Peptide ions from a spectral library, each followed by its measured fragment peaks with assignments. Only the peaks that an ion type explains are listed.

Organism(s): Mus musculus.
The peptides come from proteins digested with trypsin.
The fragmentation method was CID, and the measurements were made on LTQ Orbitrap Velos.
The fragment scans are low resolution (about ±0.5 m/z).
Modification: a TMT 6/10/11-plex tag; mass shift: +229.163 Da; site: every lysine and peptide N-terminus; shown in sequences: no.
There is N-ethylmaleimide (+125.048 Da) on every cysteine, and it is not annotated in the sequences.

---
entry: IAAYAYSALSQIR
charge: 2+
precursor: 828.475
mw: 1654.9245
peaks:
- {mz: 315.24, i: 27, assignment: "a1"}
- {mz: 343.27, i: 28, assignment: "b1"}
- {mz: 414.34, i: 17, assignment: "b2"}
- {mz: 485.32, i: 20, assignment: "b3"}
- {mz: 648.42, i: 28, assignment: "b4"}
- {mz: 719.39, i: 29, assignment: "b5"}
- {mz: 774.51, i: 22, assignment: "y7"}
- {mz: 819.54, i: 30, assignment: "parent-H2O++"}
- {mz: 882.29, i: 34, assignment: "b6"}
- {mz: 937.57, i: 34, assignment: "y8"}
- {mz: 1008.48, i: 33, assignment: "y9"}
- {mz: 1171.51, i: 45, assignment: "y10"}
- {mz: 1242.64, i: 25, assignment: "y11"}
- {mz: 1313.59, i: 100, assignment: "y12"}
- {mz: 1314.60, i: 23, assignment: "y12 isotope"}
- {mz: 1481.78, i: 21, assignment: "b12"}
Confidence: 99%

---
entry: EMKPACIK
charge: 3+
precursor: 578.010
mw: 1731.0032
peaks:
- {mz: 359.19, i: 9, assignment: "b1"}
- {mz: 376.29, i: 93, assignment: "y1"}
- {mz: 424.30, i: 31, assignment: "b3++"}
- {mz: 489.38, i: 7, assignment: "y2"}
- {mz: 508.29, i: 7, assignment: "b5++"}
- {mz: 572.05, i: 8, assignment: "parent-H2O+++"}
- {mz: 621.99, i: 24, assignment: "y6++"}
- {mz: 687.65, i: 35, assignment: "y7++"}
- {mz: 788.63, i: 100, assignment: "y4"}
- {mz: 885.47, i: 25, assignment: "y5"}
Confidence: 99%